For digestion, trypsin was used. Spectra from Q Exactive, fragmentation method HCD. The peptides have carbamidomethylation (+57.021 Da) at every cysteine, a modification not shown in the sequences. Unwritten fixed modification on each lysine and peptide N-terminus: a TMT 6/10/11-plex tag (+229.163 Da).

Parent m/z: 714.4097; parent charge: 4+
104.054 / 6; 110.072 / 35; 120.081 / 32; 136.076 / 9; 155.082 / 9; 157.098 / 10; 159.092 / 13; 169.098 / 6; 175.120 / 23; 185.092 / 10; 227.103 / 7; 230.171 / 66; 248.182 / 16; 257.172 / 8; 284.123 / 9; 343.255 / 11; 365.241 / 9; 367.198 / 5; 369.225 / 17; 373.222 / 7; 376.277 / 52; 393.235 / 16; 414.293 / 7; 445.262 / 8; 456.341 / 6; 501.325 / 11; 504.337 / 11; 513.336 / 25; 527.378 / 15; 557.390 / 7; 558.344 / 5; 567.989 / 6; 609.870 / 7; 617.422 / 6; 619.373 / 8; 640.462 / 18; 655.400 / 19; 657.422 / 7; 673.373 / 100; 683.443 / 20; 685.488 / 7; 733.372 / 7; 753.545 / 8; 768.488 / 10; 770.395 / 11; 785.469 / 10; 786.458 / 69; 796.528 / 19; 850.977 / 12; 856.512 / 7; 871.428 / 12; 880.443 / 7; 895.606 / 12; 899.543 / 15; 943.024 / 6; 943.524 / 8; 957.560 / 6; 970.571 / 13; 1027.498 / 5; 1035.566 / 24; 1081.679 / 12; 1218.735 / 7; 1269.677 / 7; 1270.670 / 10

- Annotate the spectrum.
  376.28 y1 +K; 513.34 y2 +H; 257.17 y2^2; 683.44 y4 +GL; 796.53 y5 +L; 1081.68 y7 +WV; 1218.74 y8 +H; 609.87 y8^2; 850.98 y13^2; 943.02 y15^2 +PS; 445.26 b2 +NT; 558.34 b3 +L; 673.37 b4 +D; 786.46 b5 +L; 899.54 b6 +I; 970.57 b7 +A; 157.10 internal-PS-28; 169.10 internal-AP; 185.09 internal-PS; 284.12 internal-PAD; 110.07 imm H; 159.09 imm W; 230.17 cleaved tag; 943.52 y15^2 M+1

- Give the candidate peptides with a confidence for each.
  {"NTLDLIAPSPADAQHWVLGLHK": "near certain, 99%"}

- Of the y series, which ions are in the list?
  y1, y2, y4, y5, y7, y8, y13 and y15.

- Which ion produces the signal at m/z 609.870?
  The signal at m/z 609.870 corresponds to y8^2, namely the last 8 residues (HWVLGLHK), charge 2+.